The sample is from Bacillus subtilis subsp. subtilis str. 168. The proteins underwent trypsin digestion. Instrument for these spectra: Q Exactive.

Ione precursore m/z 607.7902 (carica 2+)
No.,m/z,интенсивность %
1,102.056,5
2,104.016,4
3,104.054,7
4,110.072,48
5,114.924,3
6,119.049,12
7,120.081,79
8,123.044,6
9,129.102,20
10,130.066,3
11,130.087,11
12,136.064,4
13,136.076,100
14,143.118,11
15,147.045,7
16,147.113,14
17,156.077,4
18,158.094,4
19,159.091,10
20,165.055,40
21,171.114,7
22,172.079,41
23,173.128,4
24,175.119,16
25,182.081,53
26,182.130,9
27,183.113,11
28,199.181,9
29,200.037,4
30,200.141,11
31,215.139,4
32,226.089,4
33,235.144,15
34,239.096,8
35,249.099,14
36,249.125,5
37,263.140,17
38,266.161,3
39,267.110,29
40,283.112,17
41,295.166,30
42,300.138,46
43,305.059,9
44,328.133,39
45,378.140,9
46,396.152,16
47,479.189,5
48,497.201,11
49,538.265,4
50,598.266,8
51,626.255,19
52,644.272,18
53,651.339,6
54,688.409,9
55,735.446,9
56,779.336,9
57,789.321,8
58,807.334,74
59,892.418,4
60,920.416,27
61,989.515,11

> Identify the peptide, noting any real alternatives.
EHETFYIIY
Estimated confidence: very strong, 99%

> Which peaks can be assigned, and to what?
102.056 is a1; 110.072 is immonium H; 120.081 is immonium F; 136.076 is immonium Y; 182.081 is y1; 249.125 is int. TF; 267.110 is b2; 295.166 is y2; 378.140 is b3-H2O; 396.152 is b3; 479.189 is b4-H2O; 497.201 is b4; 626.255 is b5-H2O; 644.272 is b5; 779.336 is a6; 789.321 is b6-H2O; 807.334 is b6; 892.418 is a7; 920.416 is b7

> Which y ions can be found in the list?
y1 and y2.

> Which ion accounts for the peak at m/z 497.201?
Ion: b4. m/z: 497.201. Corresponds to the first 4 residues (EHET), charge 1+.

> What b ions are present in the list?
b2, b3, b4, b5, b6 and b7.

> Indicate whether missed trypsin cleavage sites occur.
Missed cleavages: none.